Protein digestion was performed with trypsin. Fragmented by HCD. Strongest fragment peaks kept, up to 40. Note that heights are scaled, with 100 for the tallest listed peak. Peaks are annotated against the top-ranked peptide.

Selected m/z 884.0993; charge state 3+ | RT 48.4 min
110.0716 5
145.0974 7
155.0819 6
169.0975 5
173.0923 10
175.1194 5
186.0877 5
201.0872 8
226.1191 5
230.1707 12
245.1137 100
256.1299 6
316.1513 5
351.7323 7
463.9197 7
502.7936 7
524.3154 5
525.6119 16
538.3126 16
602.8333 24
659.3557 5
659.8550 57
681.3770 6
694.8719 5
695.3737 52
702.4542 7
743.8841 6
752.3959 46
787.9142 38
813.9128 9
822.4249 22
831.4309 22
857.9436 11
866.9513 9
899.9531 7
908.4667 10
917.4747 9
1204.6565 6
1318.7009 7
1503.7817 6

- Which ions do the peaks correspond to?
  145.0974: internal TA-CO; 155.0819: internal TA-H2O; 169.0975: internal AP; 173.0923: internal TA; 186.0877: internal NA; 201.0872: internal AE; 230.1707: intact tag; 245.1137: y_2; 316.1513: y_3; 351.7323: b_2++; 502.7936: b_5++; 538.3126: b_6++; 602.8333: b_7++; 659.8550: b_8++; 695.3737: b_9++; 702.4542: b_2; 743.8841: b_10-NH3++; 752.3959: b_10++; 787.9142: b_11++; 822.4249: b_12-H2O++; 831.4309: b_12++; 857.9436: b_13-H2O++; 866.9513: b_13++; 908.4667: b_14-H2O++; 917.4747: b_14++; 1204.6565: b_7; 1318.7009: b_8; 1503.7817: b_10

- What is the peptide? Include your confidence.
  [+229.1629]-K[+229.1629]DSNTAENANASATATAEEAPE
Assignment confidence: 0.99